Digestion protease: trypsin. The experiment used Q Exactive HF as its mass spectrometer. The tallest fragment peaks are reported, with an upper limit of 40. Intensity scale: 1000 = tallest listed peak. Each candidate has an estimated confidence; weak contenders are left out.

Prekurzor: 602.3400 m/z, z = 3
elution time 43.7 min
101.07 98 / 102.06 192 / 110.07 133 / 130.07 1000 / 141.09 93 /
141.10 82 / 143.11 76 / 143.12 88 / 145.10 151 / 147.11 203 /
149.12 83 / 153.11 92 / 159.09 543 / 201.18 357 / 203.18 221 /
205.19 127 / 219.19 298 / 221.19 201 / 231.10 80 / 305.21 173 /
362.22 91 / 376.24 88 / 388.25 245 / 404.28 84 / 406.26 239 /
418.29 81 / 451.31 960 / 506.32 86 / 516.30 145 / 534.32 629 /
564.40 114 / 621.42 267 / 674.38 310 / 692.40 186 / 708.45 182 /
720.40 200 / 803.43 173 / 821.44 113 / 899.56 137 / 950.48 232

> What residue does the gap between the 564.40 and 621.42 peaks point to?
The distance between the peaks is 57.02, which fits the residue mass of glycine (G), 57.02.

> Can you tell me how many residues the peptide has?
Number of residues: 10.

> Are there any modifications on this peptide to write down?
Yes. To report: an iTRAQ 8-plex tag on the N-terminus and an iTRAQ 8-plex tag on K10.

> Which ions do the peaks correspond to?
451.31: y1
564.40: y2
621.42: y3
708.45: y4
406.26: b1
534.32: b2
720.40: b3
821.44: b4
950.48: b5
516.30: b2-18
803.43: b4-18
506.32: a2
692.40: a3
101.07: imm Q
102.06: imm E
159.09: imm W
305.21: cleaved tag

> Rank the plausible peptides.
[+304.2054]-TQWTEFSGIK[+304.2054] - 0.99